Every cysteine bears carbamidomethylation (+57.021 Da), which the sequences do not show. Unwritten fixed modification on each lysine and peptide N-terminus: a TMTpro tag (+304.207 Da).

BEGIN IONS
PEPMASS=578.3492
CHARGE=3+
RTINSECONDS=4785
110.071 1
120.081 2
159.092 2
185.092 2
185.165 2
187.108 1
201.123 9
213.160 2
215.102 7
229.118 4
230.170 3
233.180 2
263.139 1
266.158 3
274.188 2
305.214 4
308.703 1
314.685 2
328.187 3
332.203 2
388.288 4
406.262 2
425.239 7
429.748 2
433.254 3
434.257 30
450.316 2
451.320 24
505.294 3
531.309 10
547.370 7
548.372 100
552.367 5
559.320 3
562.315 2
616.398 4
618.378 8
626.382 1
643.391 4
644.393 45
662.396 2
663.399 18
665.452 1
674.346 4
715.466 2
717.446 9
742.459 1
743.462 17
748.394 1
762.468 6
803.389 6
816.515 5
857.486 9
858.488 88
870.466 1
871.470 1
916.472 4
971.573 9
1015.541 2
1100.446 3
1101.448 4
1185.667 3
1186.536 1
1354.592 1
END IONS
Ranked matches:
#1 EPLVDIVDPK [confident]
Modified residues: only the fixed ones
Theoretical neutral mass: 1732.0268 Da
Precursor mass error: -0.6 ppm
Measured neutral mass: 1732.026 Da
Order not shown by the fragments: none
Ion assignments: 185.165 internal-LV-28, 187.108 internal-VD-28, 201.123 internal-DI-28, 213.160 internal-LV, 215.102 internal-VD, 229.118 internal-DI, 305.214 intact tag, 328.187 internal-LVD, 332.203 y3^2+, 406.262 a1, 425.239 internal-PLVD, 434.257 b1, 451.320 y1, 531.309 b2, 548.372 y2, 616.398 a3, 626.382 b3-18, 644.393 b3, 663.399 y3, 715.466 a4, 743.462 b4, 762.468 y4, 858.488 b5, 971.573 b6, 1185.667 b8

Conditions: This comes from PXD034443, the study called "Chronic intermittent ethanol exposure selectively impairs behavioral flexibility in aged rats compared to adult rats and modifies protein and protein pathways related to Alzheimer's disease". Sample source (organism): Rattus norvegicus. The sample: material: hippocampus; time: aged (70 weeks old at start); tmt mix: ethanol gavage and water gavage rats; fraction: 21. Proteolysis: trypsin. Acquisition instrument: Q Exactive HF.